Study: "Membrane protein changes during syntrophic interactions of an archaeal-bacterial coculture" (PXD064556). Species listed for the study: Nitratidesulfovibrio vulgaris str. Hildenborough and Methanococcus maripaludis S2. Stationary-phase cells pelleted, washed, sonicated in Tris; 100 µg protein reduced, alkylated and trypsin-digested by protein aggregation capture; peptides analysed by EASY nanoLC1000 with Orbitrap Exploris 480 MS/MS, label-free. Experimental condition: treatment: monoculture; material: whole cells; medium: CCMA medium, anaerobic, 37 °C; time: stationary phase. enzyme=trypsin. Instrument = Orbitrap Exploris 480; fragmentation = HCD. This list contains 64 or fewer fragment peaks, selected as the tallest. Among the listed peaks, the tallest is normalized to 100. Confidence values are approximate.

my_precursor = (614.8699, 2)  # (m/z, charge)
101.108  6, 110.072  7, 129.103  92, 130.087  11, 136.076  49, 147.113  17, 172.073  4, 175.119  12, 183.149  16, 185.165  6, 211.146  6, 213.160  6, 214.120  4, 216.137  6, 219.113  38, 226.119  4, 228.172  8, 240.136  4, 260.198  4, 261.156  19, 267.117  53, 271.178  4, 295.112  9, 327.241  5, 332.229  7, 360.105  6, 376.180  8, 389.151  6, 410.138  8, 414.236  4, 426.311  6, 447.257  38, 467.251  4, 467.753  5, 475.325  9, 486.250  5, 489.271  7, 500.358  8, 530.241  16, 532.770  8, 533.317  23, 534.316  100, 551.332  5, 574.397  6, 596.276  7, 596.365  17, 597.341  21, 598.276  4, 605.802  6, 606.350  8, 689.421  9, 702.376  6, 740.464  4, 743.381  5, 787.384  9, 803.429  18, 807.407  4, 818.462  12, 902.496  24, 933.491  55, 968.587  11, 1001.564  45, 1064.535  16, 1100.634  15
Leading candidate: KVVVTNVIDNK
How sure: confident
Mods: none
Precursor mass error: +5.3 ppm
Intensity explained: 33%
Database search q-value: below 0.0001
Observed mass: 1227.725 Da
Peaks accounted for: a1 (101.108), y1-H2O (129.103), y1-NH3 (130.087), y1 (147.113), b2-NH3 (211.146), b2 (228.172), y2 (261.156), b3 (327.241), y3 (376.180), int VVTN (414.236), b4 (426.311), y4 (489.271), p-NH3++ (606.350), y6 (702.376), b7 (740.464), y7 (803.429), y8 (902.496), b9 (968.587), y9 (1001.564), y10 (1100.634)
Probable second peptide in the scan: YMDEDVSKIK (2+), giving y2 (260.198), b2 (295.112), b3 (410.138), y4 (475.325), y5 (574.397), y6 (689.421), y7 (818.462), y8 (933.491), y9 (1064.535)